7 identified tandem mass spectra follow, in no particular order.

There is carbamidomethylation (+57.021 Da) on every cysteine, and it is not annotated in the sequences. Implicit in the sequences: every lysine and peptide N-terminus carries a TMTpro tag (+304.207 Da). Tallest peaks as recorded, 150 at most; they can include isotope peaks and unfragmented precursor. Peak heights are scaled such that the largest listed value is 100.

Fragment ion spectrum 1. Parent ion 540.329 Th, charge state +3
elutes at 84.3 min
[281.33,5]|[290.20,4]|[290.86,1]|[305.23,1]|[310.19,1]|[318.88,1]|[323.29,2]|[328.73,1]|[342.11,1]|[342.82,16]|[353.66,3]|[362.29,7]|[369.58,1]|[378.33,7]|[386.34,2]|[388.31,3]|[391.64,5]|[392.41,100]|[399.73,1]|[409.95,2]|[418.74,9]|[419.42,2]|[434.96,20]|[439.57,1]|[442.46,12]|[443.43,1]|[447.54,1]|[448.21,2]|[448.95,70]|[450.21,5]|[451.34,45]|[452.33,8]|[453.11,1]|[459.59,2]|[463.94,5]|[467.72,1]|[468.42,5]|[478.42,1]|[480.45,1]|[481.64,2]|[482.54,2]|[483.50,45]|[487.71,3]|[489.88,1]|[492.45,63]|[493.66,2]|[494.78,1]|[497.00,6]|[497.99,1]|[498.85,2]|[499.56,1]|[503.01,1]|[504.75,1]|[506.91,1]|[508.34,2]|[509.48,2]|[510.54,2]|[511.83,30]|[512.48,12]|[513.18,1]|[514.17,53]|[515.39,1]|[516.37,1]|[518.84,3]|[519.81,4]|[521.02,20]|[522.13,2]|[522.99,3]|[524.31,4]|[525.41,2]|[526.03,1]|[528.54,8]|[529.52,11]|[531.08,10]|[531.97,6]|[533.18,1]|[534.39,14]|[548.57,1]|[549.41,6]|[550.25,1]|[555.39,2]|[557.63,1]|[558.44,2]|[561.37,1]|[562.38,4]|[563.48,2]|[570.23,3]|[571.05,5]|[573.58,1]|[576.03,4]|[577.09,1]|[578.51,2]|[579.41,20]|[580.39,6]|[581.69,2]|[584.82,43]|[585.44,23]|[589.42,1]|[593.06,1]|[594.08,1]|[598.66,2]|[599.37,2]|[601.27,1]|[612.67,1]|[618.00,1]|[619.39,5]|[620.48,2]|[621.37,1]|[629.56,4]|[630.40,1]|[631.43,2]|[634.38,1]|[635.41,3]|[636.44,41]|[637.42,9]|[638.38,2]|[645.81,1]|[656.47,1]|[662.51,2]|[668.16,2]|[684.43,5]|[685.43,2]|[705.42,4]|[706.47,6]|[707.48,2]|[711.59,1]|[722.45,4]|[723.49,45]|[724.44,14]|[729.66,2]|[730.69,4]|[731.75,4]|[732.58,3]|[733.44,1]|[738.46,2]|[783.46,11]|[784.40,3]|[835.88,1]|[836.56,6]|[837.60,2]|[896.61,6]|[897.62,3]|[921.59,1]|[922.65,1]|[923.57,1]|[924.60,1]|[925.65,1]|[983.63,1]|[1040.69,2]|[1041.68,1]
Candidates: {"HLEVISGQK": 0.99}
Share of listed intensity explained: 63%
Cleavages seen: 7 of 8
Protein: Protein CIP2A (CIP2A, Q8TCG1)
Location: 32-40
Neutral mass: 1617.965 Da
Annotation:
451.34	y1
579.41	y2
636.44	y3
723.49	y4
362.29	y4(2+)
836.56	y5
418.74	y5(2+)
468.42	y6(2+)
555.39	b2
684.43	b3
342.82	b3(2+)
783.46	b4
392.41	b4(2+)
896.61	b5
448.95	b5(2+)
492.45	b6(2+)
521.02	b7(2+)
584.82	b8(2+)
562.38	y2-NH3
619.39	y3-NH3
483.50	b6-H2O(2+)
511.83	b7-H2O(2+)
534.39	precursor-H2O(3+)
452.33	y1 13C
563.48	y2-NH3 13C
620.48	y3-NH3 13C
637.42	y3 13C
685.43	b3 13C
724.44	y4 13C
784.40	b4 13C
837.60	y5 13C
897.62	b5 13C

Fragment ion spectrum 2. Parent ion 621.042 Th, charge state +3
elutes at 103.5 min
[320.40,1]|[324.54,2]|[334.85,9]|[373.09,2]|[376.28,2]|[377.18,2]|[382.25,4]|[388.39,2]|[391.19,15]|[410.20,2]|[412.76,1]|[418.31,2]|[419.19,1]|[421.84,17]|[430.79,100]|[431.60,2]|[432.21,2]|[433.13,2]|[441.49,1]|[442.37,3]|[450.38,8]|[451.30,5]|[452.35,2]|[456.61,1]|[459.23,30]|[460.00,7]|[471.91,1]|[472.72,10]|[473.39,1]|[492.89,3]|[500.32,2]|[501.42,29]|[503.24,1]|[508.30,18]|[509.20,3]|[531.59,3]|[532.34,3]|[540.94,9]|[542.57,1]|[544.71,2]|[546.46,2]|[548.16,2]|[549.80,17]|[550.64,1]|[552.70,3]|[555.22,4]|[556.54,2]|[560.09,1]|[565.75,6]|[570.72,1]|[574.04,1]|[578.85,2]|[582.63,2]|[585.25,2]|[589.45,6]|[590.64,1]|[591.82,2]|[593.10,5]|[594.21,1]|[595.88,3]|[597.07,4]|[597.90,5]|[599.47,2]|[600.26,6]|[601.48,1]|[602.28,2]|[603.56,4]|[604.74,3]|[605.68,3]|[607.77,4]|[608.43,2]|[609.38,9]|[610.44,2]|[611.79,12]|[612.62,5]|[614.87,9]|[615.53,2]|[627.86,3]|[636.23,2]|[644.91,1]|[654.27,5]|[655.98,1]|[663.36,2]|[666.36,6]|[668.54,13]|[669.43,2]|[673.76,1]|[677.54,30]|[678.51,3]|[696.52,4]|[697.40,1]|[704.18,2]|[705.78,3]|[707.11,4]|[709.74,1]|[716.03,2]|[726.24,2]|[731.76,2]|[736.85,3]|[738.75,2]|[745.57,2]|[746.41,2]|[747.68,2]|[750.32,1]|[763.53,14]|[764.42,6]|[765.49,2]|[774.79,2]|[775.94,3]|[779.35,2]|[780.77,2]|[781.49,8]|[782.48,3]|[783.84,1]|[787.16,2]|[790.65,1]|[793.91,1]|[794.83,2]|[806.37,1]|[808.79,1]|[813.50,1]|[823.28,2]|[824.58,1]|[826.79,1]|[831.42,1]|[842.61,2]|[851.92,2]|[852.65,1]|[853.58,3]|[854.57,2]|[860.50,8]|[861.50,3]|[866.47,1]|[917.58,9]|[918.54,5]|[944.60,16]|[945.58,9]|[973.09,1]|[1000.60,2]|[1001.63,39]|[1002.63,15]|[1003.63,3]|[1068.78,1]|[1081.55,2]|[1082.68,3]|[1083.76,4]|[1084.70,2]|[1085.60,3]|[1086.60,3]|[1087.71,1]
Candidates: {"HILLYGPPGTGK": 0.85, "HLLLYGPPGTGK": 0.15}
Share of listed intensity explained: 61%
Cleavages seen: 9 of 11
Neutral mass: 1860.104 Da
Annotation (best match):
508.30	y2
609.38	y3
666.36	y4
763.53	y5
860.50	y6
430.79	y6(2+)
917.58	y7
459.23	y7(2+)
442.37	b1
334.85	b3(2+)
781.49	b4
391.19	b4(2+)
944.60	b5
472.72	b5(2+)
1001.63	b6
501.42	b6(2+)
549.80	b7(2+)
677.54	b10(2+)
421.84	y6-H2O(2+)
540.94	y8(2+) or b7-H2O(2+)
668.54	b3 or b10-H2O(2+)
509.20	y2 13C
610.44	y3 13C
764.42	y5 13C
782.48	b4 13C
861.50	y6 13C
918.54	y7 13C
945.58	b5 13C
1002.63	b6 13C

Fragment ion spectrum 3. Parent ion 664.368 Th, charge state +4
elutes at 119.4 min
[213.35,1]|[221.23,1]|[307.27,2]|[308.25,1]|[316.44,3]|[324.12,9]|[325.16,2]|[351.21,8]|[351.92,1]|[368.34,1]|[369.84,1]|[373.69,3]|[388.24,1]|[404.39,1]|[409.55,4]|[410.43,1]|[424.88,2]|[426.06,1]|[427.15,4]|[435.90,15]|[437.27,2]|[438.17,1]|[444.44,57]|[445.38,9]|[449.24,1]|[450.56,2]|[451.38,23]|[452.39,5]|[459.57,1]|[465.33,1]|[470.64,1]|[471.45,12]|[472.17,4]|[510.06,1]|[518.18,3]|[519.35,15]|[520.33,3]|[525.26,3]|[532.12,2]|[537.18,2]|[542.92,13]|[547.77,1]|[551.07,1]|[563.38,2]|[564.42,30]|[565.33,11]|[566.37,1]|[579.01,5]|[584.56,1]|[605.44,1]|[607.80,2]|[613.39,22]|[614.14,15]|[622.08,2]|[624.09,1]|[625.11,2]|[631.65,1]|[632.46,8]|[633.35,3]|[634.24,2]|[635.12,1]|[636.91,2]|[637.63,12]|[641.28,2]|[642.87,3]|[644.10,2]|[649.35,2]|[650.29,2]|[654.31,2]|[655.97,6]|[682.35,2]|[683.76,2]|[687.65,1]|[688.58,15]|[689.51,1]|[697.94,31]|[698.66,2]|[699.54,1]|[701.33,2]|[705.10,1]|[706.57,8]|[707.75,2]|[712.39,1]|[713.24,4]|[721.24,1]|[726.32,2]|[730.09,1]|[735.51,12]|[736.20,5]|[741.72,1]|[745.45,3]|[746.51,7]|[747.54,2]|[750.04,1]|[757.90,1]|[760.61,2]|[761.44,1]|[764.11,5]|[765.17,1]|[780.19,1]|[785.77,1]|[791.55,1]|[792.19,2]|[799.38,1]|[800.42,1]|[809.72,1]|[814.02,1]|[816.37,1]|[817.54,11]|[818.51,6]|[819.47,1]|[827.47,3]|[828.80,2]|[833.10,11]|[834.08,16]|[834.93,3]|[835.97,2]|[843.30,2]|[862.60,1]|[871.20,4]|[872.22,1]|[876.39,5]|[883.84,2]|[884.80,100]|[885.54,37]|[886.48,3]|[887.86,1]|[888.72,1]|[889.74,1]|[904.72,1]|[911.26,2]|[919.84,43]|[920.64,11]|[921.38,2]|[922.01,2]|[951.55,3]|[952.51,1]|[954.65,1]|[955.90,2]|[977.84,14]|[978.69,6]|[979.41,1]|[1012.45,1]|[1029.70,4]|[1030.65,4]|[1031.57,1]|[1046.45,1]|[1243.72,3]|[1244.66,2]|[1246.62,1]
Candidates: {"VDINAPDVDVRGPDWHLK": 0.99}
Share of listed intensity explained: 56%
Cleavages seen: 12 of 17
Protein: Neuroblast differentiation-associated protein AHNAK (AHNAK, Q09666)
Location: 3914-3931
Neutral mass: 2653.443 Da
Annotation:
451.38	y1
564.42	y2
351.21	y3(2+)
444.44	y4(2+)
706.57	y9(2+)
471.45	y9(3+)
764.11	y10(2+)
542.92	y11(3+)
871.20	y12(2+)
919.84	y13(2+)
519.35	b2
632.46	b3
746.51	b4
817.54	b5
1029.70	b7
1243.72	b9
884.80	b14(2+)
977.84	b15(2+)
697.94	b16(3+)
735.51	b17(3+)
613.39	b9-H2O(2+) or y13(3+)
452.39	y1 13C
520.33	b2 13C
565.33	y2 13C
633.35	b3 13C
747.54	b4 13C
818.51	b5 13C
1244.66	b9 13C

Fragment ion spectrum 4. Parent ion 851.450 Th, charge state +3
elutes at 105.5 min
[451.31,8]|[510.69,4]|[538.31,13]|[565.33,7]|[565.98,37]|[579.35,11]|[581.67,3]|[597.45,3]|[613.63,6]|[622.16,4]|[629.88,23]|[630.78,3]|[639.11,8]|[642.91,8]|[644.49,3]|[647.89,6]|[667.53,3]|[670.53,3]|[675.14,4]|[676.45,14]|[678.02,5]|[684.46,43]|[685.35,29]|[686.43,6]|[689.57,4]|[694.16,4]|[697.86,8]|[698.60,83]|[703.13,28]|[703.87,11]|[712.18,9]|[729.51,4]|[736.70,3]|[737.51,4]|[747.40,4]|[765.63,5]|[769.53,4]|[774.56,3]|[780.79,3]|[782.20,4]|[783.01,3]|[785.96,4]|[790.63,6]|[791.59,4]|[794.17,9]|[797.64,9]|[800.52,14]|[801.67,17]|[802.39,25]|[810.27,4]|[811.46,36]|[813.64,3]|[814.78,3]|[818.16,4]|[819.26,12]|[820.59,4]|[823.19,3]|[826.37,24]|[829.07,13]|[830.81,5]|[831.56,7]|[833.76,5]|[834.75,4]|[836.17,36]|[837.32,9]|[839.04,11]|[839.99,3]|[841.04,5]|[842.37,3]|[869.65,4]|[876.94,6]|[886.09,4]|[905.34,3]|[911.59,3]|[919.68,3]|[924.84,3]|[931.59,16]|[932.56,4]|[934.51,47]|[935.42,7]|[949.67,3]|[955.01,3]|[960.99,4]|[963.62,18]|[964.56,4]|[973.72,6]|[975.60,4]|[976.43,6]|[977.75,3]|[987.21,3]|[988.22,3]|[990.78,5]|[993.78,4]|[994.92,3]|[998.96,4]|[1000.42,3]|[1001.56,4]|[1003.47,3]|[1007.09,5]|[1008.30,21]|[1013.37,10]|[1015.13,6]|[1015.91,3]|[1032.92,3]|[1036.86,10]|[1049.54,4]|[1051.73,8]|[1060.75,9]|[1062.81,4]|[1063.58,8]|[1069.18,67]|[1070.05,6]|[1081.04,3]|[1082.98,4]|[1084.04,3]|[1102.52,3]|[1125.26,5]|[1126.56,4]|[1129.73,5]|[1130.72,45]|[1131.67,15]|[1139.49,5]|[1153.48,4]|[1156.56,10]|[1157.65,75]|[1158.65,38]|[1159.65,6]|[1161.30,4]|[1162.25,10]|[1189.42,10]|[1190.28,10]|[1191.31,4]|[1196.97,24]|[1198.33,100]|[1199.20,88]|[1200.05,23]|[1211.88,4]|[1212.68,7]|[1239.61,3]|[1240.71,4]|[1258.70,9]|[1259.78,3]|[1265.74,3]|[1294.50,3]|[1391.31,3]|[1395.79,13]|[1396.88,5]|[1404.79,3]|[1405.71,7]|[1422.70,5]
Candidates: {"KFMDQHPEMDFSK": 0.99}
Share of listed intensity explained: 33%
Cleavages seen: 9 of 12
Protein: Nuclear migration protein nudC (NUDC, Q9Y266)
Location: 315-327
Neutral mass: 2551.328 Da
Annotation:
451.31	y1
538.31	y2
800.52	y4
931.59	y5
1157.65	y7
579.35	y7(2+)
1422.70	y9
712.18	y9(2+)
737.51	b1
1130.72	b4
565.98	b4(2+)
1258.70	b5
629.88	b5(2+)
1395.79	b6
698.60	b6(2+)
811.46	b8(2+)
934.51	b10(2+)
1008.30	b11(2+)
1051.73	b12(2+)
932.56	y5 13C
1131.67	b4 13C
1158.65	y7 13C
1259.78	b5 13C
1396.88	b6 13C

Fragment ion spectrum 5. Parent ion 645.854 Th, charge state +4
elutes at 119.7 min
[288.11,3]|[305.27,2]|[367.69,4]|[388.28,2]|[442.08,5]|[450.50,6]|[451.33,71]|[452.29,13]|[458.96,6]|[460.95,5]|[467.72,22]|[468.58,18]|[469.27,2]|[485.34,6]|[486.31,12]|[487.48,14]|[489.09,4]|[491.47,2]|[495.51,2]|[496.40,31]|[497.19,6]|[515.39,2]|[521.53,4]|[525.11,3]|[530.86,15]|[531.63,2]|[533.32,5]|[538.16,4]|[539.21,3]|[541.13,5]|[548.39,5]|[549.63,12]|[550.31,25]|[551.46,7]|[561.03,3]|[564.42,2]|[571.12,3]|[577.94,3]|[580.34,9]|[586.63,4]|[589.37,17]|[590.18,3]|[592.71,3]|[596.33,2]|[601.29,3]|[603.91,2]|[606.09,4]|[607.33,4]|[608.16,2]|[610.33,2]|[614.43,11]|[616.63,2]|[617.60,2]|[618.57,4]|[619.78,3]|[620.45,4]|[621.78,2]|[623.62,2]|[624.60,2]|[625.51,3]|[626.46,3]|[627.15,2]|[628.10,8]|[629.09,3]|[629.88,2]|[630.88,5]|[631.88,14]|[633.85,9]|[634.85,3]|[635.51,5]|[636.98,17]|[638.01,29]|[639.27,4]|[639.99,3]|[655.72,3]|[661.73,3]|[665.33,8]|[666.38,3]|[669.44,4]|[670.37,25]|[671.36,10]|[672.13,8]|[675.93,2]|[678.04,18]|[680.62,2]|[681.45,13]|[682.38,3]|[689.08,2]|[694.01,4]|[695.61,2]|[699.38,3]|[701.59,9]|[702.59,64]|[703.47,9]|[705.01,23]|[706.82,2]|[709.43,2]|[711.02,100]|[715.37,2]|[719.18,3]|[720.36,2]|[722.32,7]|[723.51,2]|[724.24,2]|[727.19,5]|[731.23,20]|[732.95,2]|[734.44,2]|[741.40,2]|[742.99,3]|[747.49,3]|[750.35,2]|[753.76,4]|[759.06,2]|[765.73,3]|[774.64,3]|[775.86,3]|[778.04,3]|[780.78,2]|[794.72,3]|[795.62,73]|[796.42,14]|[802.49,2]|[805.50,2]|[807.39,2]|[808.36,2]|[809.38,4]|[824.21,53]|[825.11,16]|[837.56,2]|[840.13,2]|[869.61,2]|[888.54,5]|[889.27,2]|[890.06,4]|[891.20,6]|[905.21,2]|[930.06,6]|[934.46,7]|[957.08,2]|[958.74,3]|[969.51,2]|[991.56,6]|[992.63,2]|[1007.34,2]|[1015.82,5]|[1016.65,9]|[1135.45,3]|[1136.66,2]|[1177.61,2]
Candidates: {"FSMPGFKGEGPDGDVK": 0.99}
Share of listed intensity explained: 43%
Cleavages seen: 10 of 15
Protein: Neuroblast differentiation-associated protein AHNAK (AHNAK, Q09666)
Location: 2646-2661
Neutral mass: 2579.387 Da
Annotation:
451.33	y1
550.31	y2
665.33	y3
934.46	y6
467.72	y6(2+)
991.56	y7
496.40	y7(2+)
1177.61	y9
589.37	y9(2+)
805.50	y10(2+)
638.01	y13(3+)
681.45	y14(3+)
670.37	b3
486.31	b6(2+)
702.59	b7(2+)
731.23	b8(2+)
795.62	b9(2+)
824.21	b10(2+)
580.34	y9-H2O(2+) or y11-H2O(3+)
551.46	y2 13C
666.38	y3 13C
671.36	b3 13C
992.63	y7 13C

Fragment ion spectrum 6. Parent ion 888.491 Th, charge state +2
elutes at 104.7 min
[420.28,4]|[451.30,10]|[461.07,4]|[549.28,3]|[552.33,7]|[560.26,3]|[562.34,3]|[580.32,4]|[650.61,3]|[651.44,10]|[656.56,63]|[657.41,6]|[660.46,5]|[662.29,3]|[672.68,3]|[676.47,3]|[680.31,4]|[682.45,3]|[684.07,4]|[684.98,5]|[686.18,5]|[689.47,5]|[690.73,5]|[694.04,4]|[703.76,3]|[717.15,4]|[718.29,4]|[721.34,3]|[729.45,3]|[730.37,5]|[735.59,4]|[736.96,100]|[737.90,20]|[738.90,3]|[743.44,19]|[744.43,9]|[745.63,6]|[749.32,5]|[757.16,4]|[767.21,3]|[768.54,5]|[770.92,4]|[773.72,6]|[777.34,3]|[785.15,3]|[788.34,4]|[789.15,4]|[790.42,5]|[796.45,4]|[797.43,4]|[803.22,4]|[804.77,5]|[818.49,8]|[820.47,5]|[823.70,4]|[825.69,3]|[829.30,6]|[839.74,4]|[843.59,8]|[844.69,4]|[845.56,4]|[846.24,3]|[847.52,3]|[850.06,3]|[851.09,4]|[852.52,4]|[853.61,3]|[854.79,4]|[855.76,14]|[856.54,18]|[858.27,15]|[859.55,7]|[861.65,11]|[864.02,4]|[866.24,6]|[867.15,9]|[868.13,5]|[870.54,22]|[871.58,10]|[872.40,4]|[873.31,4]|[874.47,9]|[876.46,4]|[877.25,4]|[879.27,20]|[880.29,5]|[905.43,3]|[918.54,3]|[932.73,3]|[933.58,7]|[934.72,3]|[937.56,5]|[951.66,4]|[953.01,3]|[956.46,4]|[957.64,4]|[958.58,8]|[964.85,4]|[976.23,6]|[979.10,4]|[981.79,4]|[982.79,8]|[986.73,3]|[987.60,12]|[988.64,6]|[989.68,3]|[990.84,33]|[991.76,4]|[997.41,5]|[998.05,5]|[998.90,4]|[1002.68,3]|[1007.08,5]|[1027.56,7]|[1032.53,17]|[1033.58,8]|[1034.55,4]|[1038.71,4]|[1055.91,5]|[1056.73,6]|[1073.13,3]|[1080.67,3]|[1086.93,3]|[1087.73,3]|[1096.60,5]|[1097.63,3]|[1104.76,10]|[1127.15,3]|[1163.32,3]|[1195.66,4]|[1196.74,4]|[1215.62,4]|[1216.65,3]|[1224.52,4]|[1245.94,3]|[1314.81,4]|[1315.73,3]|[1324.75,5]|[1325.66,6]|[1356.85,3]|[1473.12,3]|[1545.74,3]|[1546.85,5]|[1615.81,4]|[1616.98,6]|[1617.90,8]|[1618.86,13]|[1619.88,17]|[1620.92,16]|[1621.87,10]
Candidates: {"DEAEALYQTK": 0.90}
Share of listed intensity explained: 10%
Cleavages seen: 8 of 9
Protein: Keratin, type II cytoskeletal 1b (KRT77, Q7Z794)
Location: 351-360
Neutral mass: 1774.967 Da
Annotation:
451.30	y1
552.33	y2
680.31	y3
843.59	y4
1027.56	y6
420.28	b1
549.28	b2
749.32	b4
820.47	b5
933.58	b6
1096.60	b7
1224.52	b8
1325.66	b9
721.34	a4
879.27	precursor-H2O(2+)
844.69	y4 13C
934.72	b6 13C
1097.63	b7 13C

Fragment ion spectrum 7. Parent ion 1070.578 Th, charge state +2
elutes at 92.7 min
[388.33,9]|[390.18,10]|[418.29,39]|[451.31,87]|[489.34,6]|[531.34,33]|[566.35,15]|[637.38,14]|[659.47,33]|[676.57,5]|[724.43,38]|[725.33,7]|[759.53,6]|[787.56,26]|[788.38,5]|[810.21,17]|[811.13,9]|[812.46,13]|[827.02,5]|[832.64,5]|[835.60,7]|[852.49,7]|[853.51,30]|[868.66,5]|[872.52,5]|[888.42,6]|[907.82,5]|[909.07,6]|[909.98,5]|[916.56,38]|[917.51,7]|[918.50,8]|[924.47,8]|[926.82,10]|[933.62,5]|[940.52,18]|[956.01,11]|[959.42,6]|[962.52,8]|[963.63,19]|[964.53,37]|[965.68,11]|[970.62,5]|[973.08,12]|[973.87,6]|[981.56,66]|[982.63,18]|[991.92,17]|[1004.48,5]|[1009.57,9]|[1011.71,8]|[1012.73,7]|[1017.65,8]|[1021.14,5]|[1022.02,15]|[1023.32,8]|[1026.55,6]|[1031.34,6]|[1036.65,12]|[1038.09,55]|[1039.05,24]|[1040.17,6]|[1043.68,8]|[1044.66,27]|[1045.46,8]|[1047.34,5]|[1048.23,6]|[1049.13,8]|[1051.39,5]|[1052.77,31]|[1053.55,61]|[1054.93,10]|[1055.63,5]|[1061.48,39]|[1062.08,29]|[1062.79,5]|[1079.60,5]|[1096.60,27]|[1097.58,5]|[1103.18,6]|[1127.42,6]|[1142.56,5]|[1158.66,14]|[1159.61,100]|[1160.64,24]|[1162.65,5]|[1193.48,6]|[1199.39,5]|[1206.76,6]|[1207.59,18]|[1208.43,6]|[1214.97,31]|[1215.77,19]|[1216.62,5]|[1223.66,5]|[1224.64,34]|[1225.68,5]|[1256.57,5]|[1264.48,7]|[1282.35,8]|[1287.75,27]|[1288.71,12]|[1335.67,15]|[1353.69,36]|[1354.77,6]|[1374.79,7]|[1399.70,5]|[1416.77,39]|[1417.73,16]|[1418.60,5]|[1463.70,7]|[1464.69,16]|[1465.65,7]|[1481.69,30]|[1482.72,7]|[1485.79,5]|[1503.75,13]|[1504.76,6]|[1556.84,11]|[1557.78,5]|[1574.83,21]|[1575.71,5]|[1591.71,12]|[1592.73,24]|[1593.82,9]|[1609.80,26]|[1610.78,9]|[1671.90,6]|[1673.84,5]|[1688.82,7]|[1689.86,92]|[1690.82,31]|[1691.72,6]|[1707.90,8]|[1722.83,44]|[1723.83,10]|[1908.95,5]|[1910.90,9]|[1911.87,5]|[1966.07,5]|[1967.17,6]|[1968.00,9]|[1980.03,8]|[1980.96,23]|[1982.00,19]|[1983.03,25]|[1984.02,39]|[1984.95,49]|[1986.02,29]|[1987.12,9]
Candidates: {"IIQQEQDQESADK": 0.99}
Share of listed intensity explained: 57%
Cleavages seen: 12 of 12
Protein: Centriole and centriolar satellite protein OFD1 (OFD1, O75665)
Location: 964-976
Neutral mass: 2139.141 Da
Annotation:
451.31	y1
566.35	y2
637.38	y3
724.43	y4
853.51	y5
981.56	y6
1096.60	y7
1224.64	y8
1353.69	y9
1481.69	y10
1609.80	y11
1722.83	y12
418.29	b1
531.34	b2
659.47	b3
787.56	b4
916.56	b5
1044.66	b6
1159.61	b7
1287.75	b8
1416.77	b9
1503.75	b10
1574.83	b11
1689.86	b12
964.53	y6-NH3
1079.60	y7-NH3
1207.59	y8-NH3
1335.67	y9-H2O
1463.70	y10-H2O
1464.69	y10-NH3
1592.73	y11-NH3
1026.55	b6-H2O
1142.56	b7-NH3
1399.70	b9-NH3
1485.79	b10-H2O
1556.84	b11-H2O
1671.90	b12-H2O
390.18	a1
759.53	a4
1061.48	precursor-H2O(2+)
725.33	y4 13C
788.38	b4 13C
917.51	b5 13C
965.68	y6-NH3 13C
982.63	y6 13C
1097.58	y7 13C
1160.64	b7 13C
1208.43	y8-NH3 13C
1225.68	y8 13C
1288.71	b8 13C
1354.77	y9 13C
1417.73	b9 13C
1465.65	y10-NH3 13C
1482.72	y10 13C
1504.76	b10 13C
1575.71	b11 13C
1593.82	y11-NH3 13C
1610.78	y11 13C
1690.82	b12 13C
1723.83	y12 13C

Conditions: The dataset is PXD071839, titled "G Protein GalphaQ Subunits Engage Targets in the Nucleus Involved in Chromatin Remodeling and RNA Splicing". The biological source of the sample is Homo sapiens. Proximity labeling screen to identify signaling partners of the G protein alpha subunit Galphaq in HEK293A cells using TurboID fused to wild-type or constitutively active (Q209L) Galphaq, with a plasma membrane-targeted TurboID-CaaX as a non-specific control, each in triplicate. Biotinylated proteins were captured by streptavidin and quantified by TMT10plex multiplexed LC-MS/MS. Recorded for this sample: strain: HEK293A; material: cells; extract: streptavidin pulldown of biotinylated proteins; multiplexed conditions: Galphaq(Q209L)-TurboID, Galphaq(wild type)-TurboID, TurboID-CaaX control. Enzyme used for proteolysis: trypsin. Instrument: Orbitrap Fusion (fragmentation by CID). Low-resolution MS/MS; allow 0.5 m/z on fragment masses.